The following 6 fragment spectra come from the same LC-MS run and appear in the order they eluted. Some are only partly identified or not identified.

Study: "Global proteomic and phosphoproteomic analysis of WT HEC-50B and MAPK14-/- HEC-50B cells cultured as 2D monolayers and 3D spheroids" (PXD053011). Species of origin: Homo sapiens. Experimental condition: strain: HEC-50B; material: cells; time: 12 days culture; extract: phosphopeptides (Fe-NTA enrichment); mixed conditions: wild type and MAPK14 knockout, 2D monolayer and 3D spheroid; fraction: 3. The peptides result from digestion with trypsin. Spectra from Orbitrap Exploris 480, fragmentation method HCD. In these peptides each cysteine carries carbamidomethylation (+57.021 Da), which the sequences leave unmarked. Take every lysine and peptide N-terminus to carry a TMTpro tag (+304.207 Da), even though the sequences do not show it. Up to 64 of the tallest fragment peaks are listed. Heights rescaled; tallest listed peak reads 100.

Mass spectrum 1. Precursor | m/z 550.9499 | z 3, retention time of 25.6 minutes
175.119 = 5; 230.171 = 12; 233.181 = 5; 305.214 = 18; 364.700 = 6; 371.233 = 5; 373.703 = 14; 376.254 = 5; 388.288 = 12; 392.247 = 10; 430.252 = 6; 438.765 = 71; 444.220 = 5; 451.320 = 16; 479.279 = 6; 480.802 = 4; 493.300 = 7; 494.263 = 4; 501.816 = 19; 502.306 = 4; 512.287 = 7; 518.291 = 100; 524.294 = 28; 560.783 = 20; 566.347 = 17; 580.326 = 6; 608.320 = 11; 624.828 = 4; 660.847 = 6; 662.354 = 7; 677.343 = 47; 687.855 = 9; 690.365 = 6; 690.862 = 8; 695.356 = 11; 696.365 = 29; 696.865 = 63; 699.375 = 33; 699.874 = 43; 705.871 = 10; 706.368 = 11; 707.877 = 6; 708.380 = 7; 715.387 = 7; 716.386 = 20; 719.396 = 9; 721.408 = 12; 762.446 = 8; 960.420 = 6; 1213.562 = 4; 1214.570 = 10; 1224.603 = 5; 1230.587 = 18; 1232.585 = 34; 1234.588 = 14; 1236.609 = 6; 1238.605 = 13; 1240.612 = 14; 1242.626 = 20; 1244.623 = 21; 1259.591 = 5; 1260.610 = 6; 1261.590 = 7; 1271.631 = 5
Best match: SSES[Phospho]PGRDK (confidence 99%)
Organism: Homo sapiens; Measured neutral mass: 1649.828 Da; Peptide ends: one end was not made by the enzyme; Residues whose order the peaks leave open: P5-R7
Fragment assignments:
175.119 = 5 [?]; 230.171 = 12 [?]; 233.181 = 5 [?]; 305.214 = 18 [intact tag]; 364.700 = 6 [?]; 371.233 = 5 [?]; 373.703 = 14 [?]; 376.254 = 5 [?]; 388.288 = 12 [?]; 392.247 = 10 [b1+]; 430.252 = 6 [y5-NH3++]; 438.765 = 71 [y5++]; 444.220 = 5 [?]; 451.320 = 16 [y1+]; 479.279 = 6 [b2+]; 480.802 = 4 [?]; 493.300 = 7 [?]; 494.263 = 4 [b7-H3PO4++]; 501.816 = 19 [?]; 502.306 = 4 [?]; 512.287 = 7 [?]; 518.291 = 100 [precursor-H3PO4+++]; 524.294 = 28 [?]; 560.783 = 20 [?]; 566.347 = 17 [y2+]; 580.326 = 6 [a3+]; 608.320 = 11 [b3+]; 624.828 = 4 [?]; 660.847 = 6 [?]; 662.354 = 7 [?]; 677.343 = 47 [b4-H3PO4+]; 687.855 = 9 [?]; 690.365 = 6 [?]; 690.862 = 8 [?]; 695.356 = 11 [?]; 696.365 = 29 [?]; 696.865 = 63 [?]; 699.375 = 33 [?]; 699.874 = 43 [?]; 705.871 = 10 [?]; 706.368 = 11 [?]; 707.877 = 6 [?]; 708.380 = 7 [?]; 715.387 = 7 [?]; 716.386 = 20 [?]; 719.396 = 9 [?]; 721.408 = 12 [?]; 762.446 = 8 [y4-NH3+]; 960.420 = 6 [?]; 1213.562 = 4 [?]; 1214.570 = 10 [?]; 1224.603 = 5 [?]; 1230.587 = 18 [?]; 1232.585 = 34 [?]; 1234.588 = 14 [?]; 1236.609 = 6 [?]; 1238.605 = 13 [?]; 1240.612 = 14 [?]; 1242.626 = 20 [?]; 1244.623 = 21 [?]; 1259.591 = 5 [y8+]; 1260.610 = 6 [?]; 1261.590 = 7 [?]; 1271.631 = 5 [?]

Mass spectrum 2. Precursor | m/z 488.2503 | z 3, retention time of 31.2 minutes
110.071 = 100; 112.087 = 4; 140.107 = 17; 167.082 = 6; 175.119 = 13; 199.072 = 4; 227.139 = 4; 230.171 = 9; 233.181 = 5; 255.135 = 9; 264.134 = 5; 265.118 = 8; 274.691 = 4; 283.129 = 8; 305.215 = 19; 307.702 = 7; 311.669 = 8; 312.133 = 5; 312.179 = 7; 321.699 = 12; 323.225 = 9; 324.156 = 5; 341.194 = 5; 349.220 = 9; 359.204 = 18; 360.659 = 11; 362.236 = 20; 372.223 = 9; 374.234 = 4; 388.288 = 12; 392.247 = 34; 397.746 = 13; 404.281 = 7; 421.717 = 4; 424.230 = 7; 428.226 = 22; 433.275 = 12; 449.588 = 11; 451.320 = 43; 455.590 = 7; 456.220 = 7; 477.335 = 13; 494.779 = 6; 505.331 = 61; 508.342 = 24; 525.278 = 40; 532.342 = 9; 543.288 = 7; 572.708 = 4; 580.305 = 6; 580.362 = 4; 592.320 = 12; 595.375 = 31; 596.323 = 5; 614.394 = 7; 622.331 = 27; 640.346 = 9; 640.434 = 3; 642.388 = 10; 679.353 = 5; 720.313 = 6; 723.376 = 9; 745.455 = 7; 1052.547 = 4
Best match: SLHTPPS[Phospho]PSR (confidence 95%)
Organism: Homo sapiens; Measured neutral mass: 1461.729 Da; Peptide ends: one end was not made by the enzyme; Residues whose order the peaks leave open: P6-S7, P8-S9
Fragment assignments:
110.071 = 100 [imm H]; 112.087 = 4 [imm R-NH3]; 140.107 = 17 [?]; 167.082 = 6 [?]; 175.119 = 13 [y1+]; 199.072 = 4 [?]; 227.139 = 4 [?]; 230.171 = 9 [?]; 233.181 = 5 [?]; 255.135 = 9 [?]; 264.134 = 5 [?]; 265.118 = 8 [?]; 274.691 = 4 [?]; 283.129 = 8 [?]; 305.215 = 19 [intact tag]; 307.702 = 7 [?]; 311.669 = 8 [y6-H3PO4++]; 312.133 = 5 [y5++]; 312.179 = 7 [?]; 321.699 = 12 [b3++]; 323.225 = 9 [?]; 324.156 = 5 [?]; 341.194 = 5 [y3-H2O+]; 349.220 = 9 [?]; 359.204 = 18 [y3+]; 360.659 = 11 [y6++]; 362.236 = 20 [?]; 372.223 = 9 [b4++]; 374.234 = 4 [?]; 388.288 = 12 [?]; 392.247 = 34 [b1+]; 397.746 = 13 [?]; 404.281 = 7 [?]; 421.717 = 4 [?]; 424.230 = 7 [?]; 428.226 = 22 [y4-H3PO4+]; 433.275 = 12 [?]; 449.588 = 11 [?]; 451.320 = 43 [?]; 455.590 = 7 [precursor-H3PO4+++]; 456.220 = 7 [?]; 477.335 = 13 [a2+]; 494.779 = 6 [?]; 505.331 = 61 [b2+]; 508.342 = 24 [?]; 525.278 = 40 [y5-H3PO4+]; 532.342 = 9 [?]; 543.288 = 7 [?]; 572.708 = 4 [?]; 580.305 = 6 [?]; 580.362 = 4 [?]; 592.320 = 12 [?]; 595.375 = 31 [?]; 596.323 = 5 [?]; 614.394 = 7 [a3+]; 622.331 = 27 [y6-H3PO4+]; 640.346 = 9 [?]; 640.434 = 3 [?]; 642.388 = 10 [b3+]; 679.353 = 5 [?]; 720.313 = 6 [y6+]; 723.376 = 9 [y7-H3PO4+]; 745.455 = 7 [?]; 1052.547 = 4 [?]

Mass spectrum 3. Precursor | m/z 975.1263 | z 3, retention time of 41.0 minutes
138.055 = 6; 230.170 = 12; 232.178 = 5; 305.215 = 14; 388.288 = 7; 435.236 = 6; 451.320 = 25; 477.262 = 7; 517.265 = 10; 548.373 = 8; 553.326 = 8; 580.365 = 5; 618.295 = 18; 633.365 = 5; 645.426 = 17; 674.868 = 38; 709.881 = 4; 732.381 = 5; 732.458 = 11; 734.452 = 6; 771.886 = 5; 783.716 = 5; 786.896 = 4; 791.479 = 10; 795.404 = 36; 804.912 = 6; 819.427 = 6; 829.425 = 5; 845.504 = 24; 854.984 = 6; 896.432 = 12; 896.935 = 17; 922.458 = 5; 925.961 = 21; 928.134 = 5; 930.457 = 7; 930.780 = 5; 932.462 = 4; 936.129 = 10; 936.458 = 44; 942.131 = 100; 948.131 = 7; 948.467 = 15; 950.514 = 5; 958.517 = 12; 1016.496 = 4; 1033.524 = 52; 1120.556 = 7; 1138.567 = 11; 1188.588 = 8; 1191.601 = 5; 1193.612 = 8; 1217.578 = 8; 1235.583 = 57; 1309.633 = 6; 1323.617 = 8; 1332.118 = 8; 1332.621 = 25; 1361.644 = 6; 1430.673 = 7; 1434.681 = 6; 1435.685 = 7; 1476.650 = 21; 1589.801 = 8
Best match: GDRGEVDSN[Deamidated]GS[Phospho]DGGEASRGPWK picked at isotope +1 (confidence 90%)
Organism: Homo sapiens; Measured neutral mass: 2922.357 Da (M+1 peak); Residues whose order the peaks leave open: G1-D2, G4-E5, V6-D7, G10-S11, G13-E15, A16-R18, P20-W21
Fragment assignments:
138.055 = 6 [?]; 230.170 = 12 [?]; 232.178 = 5 [?]; 305.215 = 14 [intact tag]; 388.288 = 7 [?]; 435.236 = 6 [?]; 451.320 = 25 [y1+]; 477.262 = 7 [b2+]; 517.265 = 10 [b7++]; 548.373 = 8 [?]; 553.326 = 8 [y7++]; 580.365 = 5 [?]; 618.295 = 18 [b9++]; 633.365 = 5 [b3+]; 645.426 = 17 [?]; 674.868 = 38 [y10++]; 709.881 = 4 [?]; 732.381 = 5 [y11++]; 732.458 = 11 [?]; 734.452 = 6 [y3+]; 771.886 = 5 [?]; 783.716 = 5 [?]; 786.896 = 4 [?]; 791.479 = 10 [y4+]; 795.404 = 36 [y13-H3PO4++]; 804.912 = 6 [?]; 819.427 = 6 [b5+]; 829.425 = 5 [?]; 845.504 = 24 [?]; 854.984 = 6 [?]; 896.432 = 12 [y15-H3PO4++]; 896.935 = 17 [y15-H3PO4++ iso1]; 922.458 = 5 [?]; 925.961 = 21 [?]; 928.134 = 5 [?]; 930.457 = 7 [?]; 930.780 = 5 [?]; 932.462 = 4 [?]; 936.129 = 10 [?]; 936.458 = 44 [?]; 942.131 = 100 [precursor-H3PO4+++]; 948.131 = 7 [?]; 948.467 = 15 [?]; 950.514 = 5 [?]; 958.517 = 12 [?]; 1016.496 = 4 [b7-NH3+]; 1033.524 = 52 [b7+]; 1120.556 = 7 [b8+]; 1138.567 = 11 [?]; 1188.588 = 8 [?]; 1191.601 = 5 [?]; 1193.612 = 8 [?]; 1217.578 = 8 [b9-H2O+]; 1235.583 = 57 [b9+]; 1309.633 = 6 [?]; 1323.617 = 8 [?]; 1332.118 = 8 [?]; 1332.621 = 25 [?]; 1361.644 = 6 [?]; 1430.673 = 7 [?]; 1434.681 = 6 [?]; 1435.685 = 7 [?]; 1476.650 = 21 [b12-H3PO4+]; 1589.801 = 8 [y13-H3PO4+]

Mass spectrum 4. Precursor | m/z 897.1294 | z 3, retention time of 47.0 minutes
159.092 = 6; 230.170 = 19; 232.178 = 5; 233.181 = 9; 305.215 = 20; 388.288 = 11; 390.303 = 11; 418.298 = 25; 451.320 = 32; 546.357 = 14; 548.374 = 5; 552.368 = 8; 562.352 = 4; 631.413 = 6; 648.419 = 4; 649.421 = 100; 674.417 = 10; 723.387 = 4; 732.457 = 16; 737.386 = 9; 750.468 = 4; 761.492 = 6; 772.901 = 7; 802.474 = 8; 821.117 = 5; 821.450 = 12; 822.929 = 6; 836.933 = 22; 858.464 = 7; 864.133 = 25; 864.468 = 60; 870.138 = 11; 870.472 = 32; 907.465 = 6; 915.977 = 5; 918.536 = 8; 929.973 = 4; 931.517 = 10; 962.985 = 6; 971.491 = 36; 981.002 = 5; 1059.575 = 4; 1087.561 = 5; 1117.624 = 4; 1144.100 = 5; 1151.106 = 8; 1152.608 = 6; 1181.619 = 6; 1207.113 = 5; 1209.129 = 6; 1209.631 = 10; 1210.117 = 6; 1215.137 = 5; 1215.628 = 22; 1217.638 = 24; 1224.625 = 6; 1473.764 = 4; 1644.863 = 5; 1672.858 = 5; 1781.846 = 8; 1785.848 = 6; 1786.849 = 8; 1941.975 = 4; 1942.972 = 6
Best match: LQQQEQREEAQWT[Phospho]PTK picked at isotope +1 (confidence 99%)
Organism: Homo sapiens; Measured neutral mass: 2688.366 Da (M+1 peak); Residues whose order the peaks leave open: R7-E9
Fragment assignments:
159.092 = 6 [imm W]; 230.170 = 19 [?]; 232.178 = 5 [?]; 233.181 = 9 [?]; 305.215 = 20 [intact tag]; 388.288 = 11 [?]; 390.303 = 11 [a1+]; 418.298 = 25 [b1+]; 451.320 = 32 [y1+]; 546.357 = 14 [b2+]; 548.374 = 5 [?]; 552.368 = 8 [y2+]; 562.352 = 4 [?]; 631.413 = 6 [y3-H2O+]; 648.419 = 4 [?]; 649.421 = 100 [y3+]; 674.417 = 10 [b3+]; 723.387 = 4 [?]; 732.457 = 16 [y4-H3PO4+]; 737.386 = 9 [b9++]; 750.468 = 4 [?]; 761.492 = 6 [?]; 772.901 = 7 [b10++]; 802.474 = 8 [b4+]; 821.117 = 5 [?]; 821.450 = 12 [?]; 822.929 = 6 [?]; 836.933 = 22 [b11++]; 858.464 = 7 [?]; 864.133 = 25 [precursor-H3PO4+++]; 864.468 = 60 [precursor-H3PO4+++ iso1]; 870.138 = 11 [?]; 870.472 = 32 [?]; 907.465 = 6 [?]; 915.977 = 5 [?]; 918.536 = 8 [y5-H3PO4+]; 929.973 = 4 [b12++]; 931.517 = 10 [b5+]; 962.985 = 6 [?]; 971.491 = 36 [b13-H3PO4++]; 981.002 = 5 [?]; 1059.575 = 4 [b6+]; 1087.561 = 5 [?]; 1117.624 = 4 [y7-H3PO4+]; 1144.100 = 5 [?]; 1151.106 = 8 [?]; 1152.608 = 6 [?]; 1181.619 = 6 [?]; 1207.113 = 5 [?]; 1209.129 = 6 [?]; 1209.631 = 10 [?]; 1210.117 = 6 [?]; 1215.137 = 5 [?]; 1215.628 = 22 [?]; 1217.638 = 24 [?]; 1224.625 = 6 [?]; 1473.764 = 4 [b9+]; 1644.863 = 5 [a11+]; 1672.858 = 5 [b11+]; 1781.846 = 8 [?]; 1785.848 = 6 [?]; 1786.849 = 8 [?]; 1941.975 = 4 [b13-H3PO4+]; 1942.972 = 6 [b13-H3PO4+ iso1]

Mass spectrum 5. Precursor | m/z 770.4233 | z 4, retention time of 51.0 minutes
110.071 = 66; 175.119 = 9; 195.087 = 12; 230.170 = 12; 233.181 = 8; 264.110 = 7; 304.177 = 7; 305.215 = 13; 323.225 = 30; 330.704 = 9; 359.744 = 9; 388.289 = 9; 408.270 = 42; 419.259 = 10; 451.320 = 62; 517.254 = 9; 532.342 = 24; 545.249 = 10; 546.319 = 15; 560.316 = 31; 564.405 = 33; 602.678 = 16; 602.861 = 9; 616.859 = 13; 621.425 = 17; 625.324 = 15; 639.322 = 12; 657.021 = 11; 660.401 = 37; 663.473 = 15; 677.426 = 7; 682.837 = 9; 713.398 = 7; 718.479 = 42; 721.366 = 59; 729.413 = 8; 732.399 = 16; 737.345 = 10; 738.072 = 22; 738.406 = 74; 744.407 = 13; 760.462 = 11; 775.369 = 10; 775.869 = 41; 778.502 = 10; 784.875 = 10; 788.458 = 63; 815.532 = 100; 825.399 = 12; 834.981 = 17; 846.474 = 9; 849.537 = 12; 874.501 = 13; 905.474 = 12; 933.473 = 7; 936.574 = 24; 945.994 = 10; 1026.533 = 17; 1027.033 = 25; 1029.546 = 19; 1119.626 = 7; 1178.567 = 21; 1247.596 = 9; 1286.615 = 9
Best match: GGLQQPPHLPAGPHAHS[Phospho]PVPPGIK picked at isotope +1 (confidence 99%)
Organism: Homo sapiens; Measured neutral mass: 3077.664 Da (M+1 peak); Residues whose order the peaks leave open: G1-G2, P6-H8, P10-G12, P13-H14, A15-V19
Fragment assignments:
110.071 = 66 [imm H]; 175.119 = 9 [?]; 195.087 = 12 [?]; 230.170 = 12 [?]; 233.181 = 8 [?]; 264.110 = 7 [?]; 304.177 = 7 [?]; 305.215 = 13 [intact tag]; 323.225 = 30 [?]; 330.704 = 9 [?]; 359.744 = 9 [y4++]; 388.289 = 9 [?]; 408.270 = 42 [y5++]; 419.259 = 10 [b2+]; 451.320 = 62 [y1+]; 517.254 = 9 [?]; 532.342 = 24 [b3+]; 545.249 = 10 [?]; 546.319 = 15 [?]; 560.316 = 31 [b8++]; 564.405 = 33 [y2+]; 602.678 = 16 [?]; 602.861 = 9 [?]; 616.859 = 13 [b9++]; 621.425 = 17 [y3+]; 625.324 = 15 [?]; 639.322 = 12 [?]; 657.021 = 11 [?]; 660.401 = 37 [b4+]; 663.473 = 15 [?]; 677.426 = 7 [?]; 682.837 = 9 [?]; 713.398 = 7 [?]; 718.479 = 42 [y4+]; 721.366 = 59 [?]; 729.413 = 8 [b12++]; 732.399 = 16 [?]; 737.345 = 10 [?]; 738.072 = 22 [?]; 738.406 = 74 [?]; 744.407 = 13 [?]; 760.462 = 11 [a5+]; 775.369 = 10 [?]; 775.869 = 41 [?]; 778.502 = 10 [?]; 784.875 = 10 [?]; 788.458 = 63 [b5+]; 815.532 = 100 [y5+]; 825.399 = 12 [?]; 834.981 = 17 [?]; 846.474 = 9 [b14++]; 849.537 = 12 [?]; 874.501 = 13 [y15-H3PO4++]; 905.474 = 12 [?]; 933.473 = 7 [?]; 936.574 = 24 [?]; 945.994 = 10 [?]; 1026.533 = 17 [?]; 1027.033 = 25 [?]; 1029.546 = 19 [?]; 1119.626 = 7 [b8+]; 1178.567 = 21 [?]; 1247.596 = 9 [?]; 1286.615 = 9 [?]

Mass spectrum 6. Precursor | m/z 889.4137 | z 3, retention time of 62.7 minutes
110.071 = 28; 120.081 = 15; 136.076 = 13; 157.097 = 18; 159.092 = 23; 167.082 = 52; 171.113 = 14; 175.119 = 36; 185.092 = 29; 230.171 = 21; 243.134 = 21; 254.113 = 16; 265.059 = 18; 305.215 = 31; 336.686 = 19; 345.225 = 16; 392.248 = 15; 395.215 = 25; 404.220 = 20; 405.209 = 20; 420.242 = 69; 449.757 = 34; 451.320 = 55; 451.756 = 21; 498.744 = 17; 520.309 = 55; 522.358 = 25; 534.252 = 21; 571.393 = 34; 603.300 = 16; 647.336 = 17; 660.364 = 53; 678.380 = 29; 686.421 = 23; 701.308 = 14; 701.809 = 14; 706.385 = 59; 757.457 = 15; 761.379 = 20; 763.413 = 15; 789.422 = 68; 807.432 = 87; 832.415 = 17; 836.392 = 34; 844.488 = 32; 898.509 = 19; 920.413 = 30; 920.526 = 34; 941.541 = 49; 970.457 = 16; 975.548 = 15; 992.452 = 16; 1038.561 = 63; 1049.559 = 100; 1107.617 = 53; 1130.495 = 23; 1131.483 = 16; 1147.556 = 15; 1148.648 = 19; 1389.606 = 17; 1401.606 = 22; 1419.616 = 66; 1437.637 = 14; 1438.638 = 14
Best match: SQWTLEVPSSSS[Phospho]CANLETER picked at isotope +1 (confidence 30%); or SQWTLEVPSSS[Phospho]SCANLETER picked at isotope +1 (confidence 25%); or SQWTLEVPSS[Phospho]SSCANLETER picked at isotope +1 (confidence 20%); or SQWTLEVPS[Phospho]SSSCANLETER picked at isotope +1 (confidence 20%)
The fragments leave the site open.
Organism: Homo sapiens; Measured neutral mass: 2665.219 Da (M+1 peak)
Fragment assignments, assuming the first:
110.071 = 28 [?]; 120.081 = 15 [?]; 136.076 = 13 [?]; 157.097 = 18 [?]; 159.092 = 23 [imm W]; 167.082 = 52 [?]; 171.113 = 14 [?]; 175.119 = 36 [y1+]; 185.092 = 29 [?]; 230.171 = 21 [?]; 243.134 = 21 [?]; 254.113 = 16 [?]; 265.059 = 18 [?]; 305.215 = 31 [intact tag]; 336.686 = 19 [?]; 345.225 = 16 [?]; 392.248 = 15 [b1+]; 395.215 = 25 [?]; 404.220 = 20 [?]; 405.209 = 20 [y3+]; 420.242 = 69 [?]; 449.757 = 34 [?]; 451.320 = 55 [?]; 451.756 = 21 [?]; 498.744 = 17 [?]; 520.309 = 55 [b2+]; 522.358 = 25 [?]; 534.252 = 21 [y4+]; 571.393 = 34 [?]; 603.300 = 16 [?]; 647.336 = 17 [y5+]; 660.364 = 53 [?]; 678.380 = 29 [?]; 686.421 = 23 [?]; 701.308 = 14 [?]; 701.809 = 14 [?]; 706.385 = 59 [b3+]; 757.457 = 15 [?]; 761.379 = 20 [y6+]; 763.413 = 15 [?]; 789.422 = 68 [b4-H2O+]; 807.432 = 87 [b4+]; 832.415 = 17 [y7+]; 836.392 = 34 [?]; 844.488 = 32 [?]; 898.509 = 19 [?]; 920.413 = 30 [?]; 920.526 = 34 [?]; 941.541 = 49 [?]; 970.457 = 16 [?]; 975.548 = 15 [?]; 992.452 = 16 [y8+]; 1038.561 = 63 [?]; 1049.559 = 100 [b6+]; 1107.617 = 53 [?]; 1130.495 = 23 [?]; 1131.483 = 16 [?]; 1147.556 = 15 [?]; 1148.648 = 19 [?]; 1389.606 = 17 [?]; 1401.606 = 22 [?]; 1419.616 = 66 [y13-H3PO4+]; 1437.637 = 14 [?]; 1438.638 = 14 [?]